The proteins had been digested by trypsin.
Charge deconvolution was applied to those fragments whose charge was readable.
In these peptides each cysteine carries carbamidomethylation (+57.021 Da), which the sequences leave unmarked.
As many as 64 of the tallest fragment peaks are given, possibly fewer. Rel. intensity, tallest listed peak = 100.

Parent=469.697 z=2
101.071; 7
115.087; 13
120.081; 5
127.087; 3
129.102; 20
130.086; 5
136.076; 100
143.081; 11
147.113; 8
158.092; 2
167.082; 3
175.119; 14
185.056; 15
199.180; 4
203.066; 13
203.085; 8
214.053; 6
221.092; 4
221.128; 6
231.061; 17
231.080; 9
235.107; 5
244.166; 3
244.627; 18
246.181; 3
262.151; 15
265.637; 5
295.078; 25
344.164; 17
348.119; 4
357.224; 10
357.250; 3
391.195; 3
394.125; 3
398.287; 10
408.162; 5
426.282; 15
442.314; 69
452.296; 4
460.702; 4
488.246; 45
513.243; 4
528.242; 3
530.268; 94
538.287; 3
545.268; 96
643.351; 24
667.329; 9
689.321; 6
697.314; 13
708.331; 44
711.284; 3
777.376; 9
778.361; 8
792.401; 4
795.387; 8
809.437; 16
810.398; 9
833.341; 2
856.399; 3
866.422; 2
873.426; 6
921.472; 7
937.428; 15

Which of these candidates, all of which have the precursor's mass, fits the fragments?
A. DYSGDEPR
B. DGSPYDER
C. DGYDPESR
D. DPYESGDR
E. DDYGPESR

DDYGPESR, option E.

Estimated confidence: 0.99
Matched peaks: 175.12 -> y1 | 262.15 -> y2 | 391.20 -> y3 | 488.25 -> y4 | 244.63 -> y4++ | 545.27 -> y5 | 708.33 -> y6 | 231.06 -> b2 | 394.13 -> b3 | 158.09 -> y1-NH3 | 528.24 -> y5-NH3 | 203.07 -> a2 | 221.09 -> int YG | 136.08 -> Imm-Y